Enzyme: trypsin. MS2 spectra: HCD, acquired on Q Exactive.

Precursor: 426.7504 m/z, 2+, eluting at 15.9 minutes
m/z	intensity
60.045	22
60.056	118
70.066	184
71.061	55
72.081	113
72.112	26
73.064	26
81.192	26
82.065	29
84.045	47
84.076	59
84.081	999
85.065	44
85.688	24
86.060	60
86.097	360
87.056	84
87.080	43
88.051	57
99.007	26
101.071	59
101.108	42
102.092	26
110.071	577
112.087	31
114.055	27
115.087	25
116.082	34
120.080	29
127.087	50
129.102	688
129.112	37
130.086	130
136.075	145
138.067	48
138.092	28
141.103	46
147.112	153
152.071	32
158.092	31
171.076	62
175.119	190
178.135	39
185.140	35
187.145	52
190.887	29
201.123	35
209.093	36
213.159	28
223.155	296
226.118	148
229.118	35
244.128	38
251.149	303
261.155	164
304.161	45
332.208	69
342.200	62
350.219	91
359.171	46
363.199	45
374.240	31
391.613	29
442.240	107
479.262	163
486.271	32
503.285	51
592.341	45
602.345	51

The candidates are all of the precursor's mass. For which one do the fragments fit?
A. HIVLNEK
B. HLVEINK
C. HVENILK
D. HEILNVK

The peptide is HLVEINK (B). Compare the matched b and y ions: 5 for A, 9 for B, 1 for C and 2 for D.

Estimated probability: 98%
Assignments: y1 at 147.112, y2 at 261.155, y3 at 374.240, y4 at 503.285, y5 at 602.345, b2 at 251.149, b3 at 350.219, b4 at 479.262, b5 at 592.341, y1-H2O at 129.102, y1-NH3 at 130.086, y2-NH3 at 244.128, b3-H2O at 332.208, a2 at 223.155, int(LVE) at 342.200, V immonium at 72.081, E-H2O immonium at 84.045, K-NH3 immonium at 84.081, L/I immonium at 86.097, N immonium at 87.056, K immonium at 101.108, H immonium at 110.071